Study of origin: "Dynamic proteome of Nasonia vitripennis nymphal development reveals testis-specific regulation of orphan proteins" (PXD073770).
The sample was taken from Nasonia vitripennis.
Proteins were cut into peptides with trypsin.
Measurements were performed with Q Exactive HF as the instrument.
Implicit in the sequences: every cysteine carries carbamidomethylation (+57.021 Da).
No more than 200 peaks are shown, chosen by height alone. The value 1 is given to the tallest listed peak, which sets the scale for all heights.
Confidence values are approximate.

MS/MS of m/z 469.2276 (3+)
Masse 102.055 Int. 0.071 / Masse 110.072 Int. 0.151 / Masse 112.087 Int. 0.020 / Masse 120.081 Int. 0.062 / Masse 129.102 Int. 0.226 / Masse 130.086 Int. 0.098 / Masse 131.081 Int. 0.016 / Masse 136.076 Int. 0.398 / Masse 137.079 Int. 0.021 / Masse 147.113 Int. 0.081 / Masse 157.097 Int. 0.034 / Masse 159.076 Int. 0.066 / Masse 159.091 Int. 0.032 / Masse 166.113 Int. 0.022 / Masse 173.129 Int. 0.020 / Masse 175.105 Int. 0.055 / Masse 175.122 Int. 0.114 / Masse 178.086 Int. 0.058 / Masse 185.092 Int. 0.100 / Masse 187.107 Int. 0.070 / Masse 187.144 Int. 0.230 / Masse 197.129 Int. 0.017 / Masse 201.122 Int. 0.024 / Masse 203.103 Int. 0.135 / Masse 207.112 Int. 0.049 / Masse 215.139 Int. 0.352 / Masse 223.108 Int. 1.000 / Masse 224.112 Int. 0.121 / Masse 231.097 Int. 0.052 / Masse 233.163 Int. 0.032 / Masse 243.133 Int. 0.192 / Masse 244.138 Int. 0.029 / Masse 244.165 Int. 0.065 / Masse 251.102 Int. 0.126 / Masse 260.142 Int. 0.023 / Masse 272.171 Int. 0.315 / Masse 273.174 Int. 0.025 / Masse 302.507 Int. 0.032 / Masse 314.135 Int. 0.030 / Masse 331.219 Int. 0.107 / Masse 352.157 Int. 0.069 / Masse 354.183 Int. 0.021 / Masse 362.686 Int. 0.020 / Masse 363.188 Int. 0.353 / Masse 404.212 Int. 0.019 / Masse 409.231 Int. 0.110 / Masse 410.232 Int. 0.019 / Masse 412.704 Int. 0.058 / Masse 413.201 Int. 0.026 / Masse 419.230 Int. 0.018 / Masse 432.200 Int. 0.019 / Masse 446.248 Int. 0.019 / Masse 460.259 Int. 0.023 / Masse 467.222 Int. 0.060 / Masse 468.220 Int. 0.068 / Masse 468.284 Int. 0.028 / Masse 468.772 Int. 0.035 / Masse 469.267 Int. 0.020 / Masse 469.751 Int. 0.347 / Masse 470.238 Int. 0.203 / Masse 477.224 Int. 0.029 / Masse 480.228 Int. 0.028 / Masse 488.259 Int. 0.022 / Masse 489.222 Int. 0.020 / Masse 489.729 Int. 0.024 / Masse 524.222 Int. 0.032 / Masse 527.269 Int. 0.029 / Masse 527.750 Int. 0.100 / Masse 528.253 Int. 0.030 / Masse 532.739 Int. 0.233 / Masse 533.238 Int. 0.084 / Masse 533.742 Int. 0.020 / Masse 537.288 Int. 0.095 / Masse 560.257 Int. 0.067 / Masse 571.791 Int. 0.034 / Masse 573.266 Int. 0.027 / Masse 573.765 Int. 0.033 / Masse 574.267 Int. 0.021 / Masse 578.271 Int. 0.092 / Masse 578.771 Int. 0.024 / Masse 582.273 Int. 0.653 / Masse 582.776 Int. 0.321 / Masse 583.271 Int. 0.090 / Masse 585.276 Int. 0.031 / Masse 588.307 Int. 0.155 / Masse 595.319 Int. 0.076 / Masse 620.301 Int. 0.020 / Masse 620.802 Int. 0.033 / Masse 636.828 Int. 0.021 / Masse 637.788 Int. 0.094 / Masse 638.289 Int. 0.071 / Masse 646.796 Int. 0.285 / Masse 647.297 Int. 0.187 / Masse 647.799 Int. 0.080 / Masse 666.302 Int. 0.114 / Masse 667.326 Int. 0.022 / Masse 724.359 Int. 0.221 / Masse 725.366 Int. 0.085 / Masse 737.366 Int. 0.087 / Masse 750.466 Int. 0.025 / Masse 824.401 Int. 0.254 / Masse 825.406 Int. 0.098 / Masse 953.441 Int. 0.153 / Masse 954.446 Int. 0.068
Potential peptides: {"IEVSNNTSDDRR": "99%"}
Modifications: none
Error: +1.2 ppm
Intensity explained: 30%
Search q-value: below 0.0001
Protein match: RRM domain-containing protein (100115497, A0A7M7M6K2)
Residues: 151-162
Observed mass: 1404.661 Da
Residues the ladder does not order: N6-D9
Peak annotations: 175.122 = y1 | 331.219 = y2 | 166.113 = y2++ | 446.248 = y3 | 432.200 = y7++ | 489.222 = y8++ | 532.739 = y9++ | 582.273 = y10++ | 646.796 = y11++ | 243.133 = b2 | 524.222 = y9-NH3++ | 573.266 = y10-H2O++ | 573.765 = y10-NH3++ | 637.788 = y11-H2O++ | 215.139 = a2 | 102.055 = Imm-E | 112.087 = Imm-R-NH3 | 244.138 = b2 M+1 | 533.238 = y9++ M+1 | 533.742 = y9++ M+2 | 574.267 = y10-NH3++ M+1 | 582.776 = y10++ M+1 | 638.289 = y11-H2O++ M+1 | 647.297 = y11++ M+1 | 647.799 = y11++ M+2
Probably mixed in: SYTTESAEQHPR [z=3] - 251.102 = b2 | 272.171 = y2 | 409.231 = y3 | 537.288 = y4 | 737.366 = y6 | 824.401 = y7 | 953.441 = y8